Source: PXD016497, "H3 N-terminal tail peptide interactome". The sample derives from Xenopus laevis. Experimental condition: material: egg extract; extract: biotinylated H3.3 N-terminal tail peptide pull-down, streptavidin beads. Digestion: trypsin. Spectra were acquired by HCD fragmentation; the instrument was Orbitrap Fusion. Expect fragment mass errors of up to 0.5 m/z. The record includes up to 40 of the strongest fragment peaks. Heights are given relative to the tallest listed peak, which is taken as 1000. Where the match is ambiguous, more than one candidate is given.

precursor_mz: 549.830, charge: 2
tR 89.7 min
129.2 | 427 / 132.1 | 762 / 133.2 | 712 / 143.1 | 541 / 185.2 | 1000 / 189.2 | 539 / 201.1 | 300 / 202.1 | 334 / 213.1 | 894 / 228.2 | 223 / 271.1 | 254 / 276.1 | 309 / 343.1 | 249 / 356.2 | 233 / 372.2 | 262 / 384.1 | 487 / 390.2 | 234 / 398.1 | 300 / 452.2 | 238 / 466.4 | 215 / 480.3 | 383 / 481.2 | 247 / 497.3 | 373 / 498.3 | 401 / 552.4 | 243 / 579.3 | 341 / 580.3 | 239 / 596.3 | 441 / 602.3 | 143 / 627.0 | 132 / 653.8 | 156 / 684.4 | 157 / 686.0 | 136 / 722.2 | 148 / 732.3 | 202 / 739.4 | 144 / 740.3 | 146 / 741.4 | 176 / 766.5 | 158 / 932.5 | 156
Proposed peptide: VLIGNVLNSGI, near certain
Modifications: none
Matched intensity: 44%
Backbone bonds with an ion: 7 of 10
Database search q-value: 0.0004
Observed mass: 1097.645 Da
Order not fixed by the main ion series: V1-L2, I3-N5
Labelled peaks:
132.1,y1
189.2,y2
276.1,y3
390.2,y4
602.3,y6
213.1,b2
497.3,b5
596.3,b6
372.2,y4-18
480.3,b5-17
579.3,b6-17
185.2,a2